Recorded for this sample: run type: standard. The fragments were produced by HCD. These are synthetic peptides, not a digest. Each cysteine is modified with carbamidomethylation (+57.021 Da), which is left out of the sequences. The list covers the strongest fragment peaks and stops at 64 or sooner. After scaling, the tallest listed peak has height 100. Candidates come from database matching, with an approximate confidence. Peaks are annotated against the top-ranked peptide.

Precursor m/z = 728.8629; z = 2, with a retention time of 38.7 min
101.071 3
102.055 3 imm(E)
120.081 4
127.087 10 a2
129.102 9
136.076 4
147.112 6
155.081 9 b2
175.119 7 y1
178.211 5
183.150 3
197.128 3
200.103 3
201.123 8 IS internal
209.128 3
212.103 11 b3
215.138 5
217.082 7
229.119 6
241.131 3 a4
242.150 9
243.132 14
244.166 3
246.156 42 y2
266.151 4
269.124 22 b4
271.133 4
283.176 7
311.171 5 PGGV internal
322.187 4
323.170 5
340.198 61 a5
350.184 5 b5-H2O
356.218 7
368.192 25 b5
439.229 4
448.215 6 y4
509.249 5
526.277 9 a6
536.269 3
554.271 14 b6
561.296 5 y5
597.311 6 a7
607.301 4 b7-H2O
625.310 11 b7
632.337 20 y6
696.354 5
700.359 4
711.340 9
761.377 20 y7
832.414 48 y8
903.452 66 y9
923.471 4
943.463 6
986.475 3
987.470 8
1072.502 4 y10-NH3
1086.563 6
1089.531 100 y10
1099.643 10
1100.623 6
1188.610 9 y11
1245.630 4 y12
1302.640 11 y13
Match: GPGGVWAAEAISDAR
Probability correct: 0.99
Lower-ranked matches: none close
Theoretical neutral mass: 1455.7106 Da
Matched intensity: 74%
Bond coverage: 12 of 14
Observed mass: 1455.711 Da